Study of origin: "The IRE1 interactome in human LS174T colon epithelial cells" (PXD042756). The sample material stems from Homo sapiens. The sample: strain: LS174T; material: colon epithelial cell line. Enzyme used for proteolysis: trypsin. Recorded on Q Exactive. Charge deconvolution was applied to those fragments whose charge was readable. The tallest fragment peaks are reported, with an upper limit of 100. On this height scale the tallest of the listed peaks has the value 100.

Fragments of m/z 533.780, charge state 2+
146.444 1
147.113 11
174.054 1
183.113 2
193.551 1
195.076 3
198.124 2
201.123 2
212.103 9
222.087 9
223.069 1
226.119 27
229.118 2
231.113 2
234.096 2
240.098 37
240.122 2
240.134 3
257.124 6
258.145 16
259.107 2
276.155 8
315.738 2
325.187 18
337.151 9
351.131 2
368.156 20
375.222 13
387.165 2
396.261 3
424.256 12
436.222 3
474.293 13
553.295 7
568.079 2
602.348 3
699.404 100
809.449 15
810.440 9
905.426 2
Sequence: (-17.03)-QQQPQVVEK
Certainty: almost certain
Other contenders: none found
Intensity explained: 89% | Cleavages seen: 7 of 8 | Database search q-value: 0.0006 | Source protein: Serine/threonine-protein kinase/endoribonuclease IRE2 (ERN2, Q76MJ5) | Protein's organism: Homo sapiens | Residues the ladder does not order: Q1-Q2
Assigned peaks: y6+ = 699.404, b2+ = 240.098, internal QP = 226.119, b3+ = 368.156, internal PQV = 325.187, y2-H2O+ = 258.145, y7-H2O+ = 809.449, y3+ = 375.222, y4+ = 474.293, internal PQVV = 424.256, y1+ = 147.113, b2-H2O+ = 222.087, a2+ = 212.103, y7-NH3+ = 810.440, y2+ = 276.155, internal PQVVE = 553.295, internal QQ = 257.124, y5+ = 602.348, internal VE-CO = 201.123, b3-NH3+ = 351.131, internal QP-CO = 198.124, internal VE = 229.118, b2-NH3+ = 223.069